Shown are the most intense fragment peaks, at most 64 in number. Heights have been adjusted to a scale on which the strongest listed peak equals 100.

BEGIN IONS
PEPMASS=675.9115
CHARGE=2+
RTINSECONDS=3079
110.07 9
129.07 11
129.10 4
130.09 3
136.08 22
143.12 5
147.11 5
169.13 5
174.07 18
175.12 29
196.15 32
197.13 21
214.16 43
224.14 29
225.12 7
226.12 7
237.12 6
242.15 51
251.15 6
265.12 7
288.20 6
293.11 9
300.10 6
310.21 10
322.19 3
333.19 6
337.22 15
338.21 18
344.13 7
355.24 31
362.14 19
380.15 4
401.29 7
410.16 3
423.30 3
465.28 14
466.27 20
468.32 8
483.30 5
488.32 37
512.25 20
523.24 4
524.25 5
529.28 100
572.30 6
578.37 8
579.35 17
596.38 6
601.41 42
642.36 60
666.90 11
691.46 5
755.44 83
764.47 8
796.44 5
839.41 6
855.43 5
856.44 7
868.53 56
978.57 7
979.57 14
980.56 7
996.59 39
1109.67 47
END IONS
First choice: QIIQLIIPQER, probability 99%
Chemical formula: C61H107N17O17 | Calculated mass: 1349.8031 Da | Precursor mass error: +4.0 ppm | Share of listed intensity explained: 67% | Backbone bonds with an ion: 7 of 10 | Protein: Phosphatidylinositol-3-phosphate phosphatase MTMR7 (MTMR7, Q9Y216) | Measured neutral mass: 1349.808 Da | Residues the ladder does not order: Q1-I2, P8-E10
Annotation:
y_4	529.28
y_6	755.44
y_5	642.36
y_7	868.53
b_2	242.15
y_9	1109.67
a_2	214.16
y_8	996.59
b_3	355.24
b_2-H2O	224.14
y_1	175.12
b_4-NH3	466.27
y_4-NH3	512.25
b_3-NH3	338.21
b_5-NH3	579.35
b_3-H2O	337.22
b_4-H2O	465.28
y_8-NH3	979.57
precursor-H2O++	666.90
int(IIQL)	468.32
b_5-H2O	578.37
b_2-NH3	225.12
y_8-H2O	978.57
int(PQ)	226.12
b_5	596.38
b_6-H2O	691.46
b_4	483.30

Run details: The sample is from Homo sapiens. Frag. method: HCD.